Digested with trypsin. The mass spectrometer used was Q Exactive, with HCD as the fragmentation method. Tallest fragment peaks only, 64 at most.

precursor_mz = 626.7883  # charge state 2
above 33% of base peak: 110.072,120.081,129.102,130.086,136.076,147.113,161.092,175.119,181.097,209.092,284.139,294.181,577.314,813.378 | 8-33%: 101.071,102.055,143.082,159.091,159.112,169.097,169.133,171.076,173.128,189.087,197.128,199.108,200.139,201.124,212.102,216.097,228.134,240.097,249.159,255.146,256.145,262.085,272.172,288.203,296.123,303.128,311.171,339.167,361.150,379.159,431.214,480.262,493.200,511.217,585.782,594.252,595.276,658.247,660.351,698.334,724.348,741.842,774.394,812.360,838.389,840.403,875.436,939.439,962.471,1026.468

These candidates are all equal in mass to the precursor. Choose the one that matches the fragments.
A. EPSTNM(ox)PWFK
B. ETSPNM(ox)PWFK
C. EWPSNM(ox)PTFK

A.

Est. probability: 99%
Identified fragments:
mz,ion
147.11,y1
294.18,y2
480.26,y3
577.31,y4
724.35,y5
838.39,y6
939.44,y7
1026.47,y8
129.10,y1-H2O
130.09,y1-NH3
660.35,y5-CH4SO
774.39,y6-CH4SO
875.44,y7-CH4SO
962.47,y8-CH4SO
209.09,b2-H2O
296.12,b3-H2O
511.22,b5-H2O
658.25,b6-H2O
102.06,a1
199.11,a2
303.13,internal STN
120.08,Imm-F
159.09,Imm-W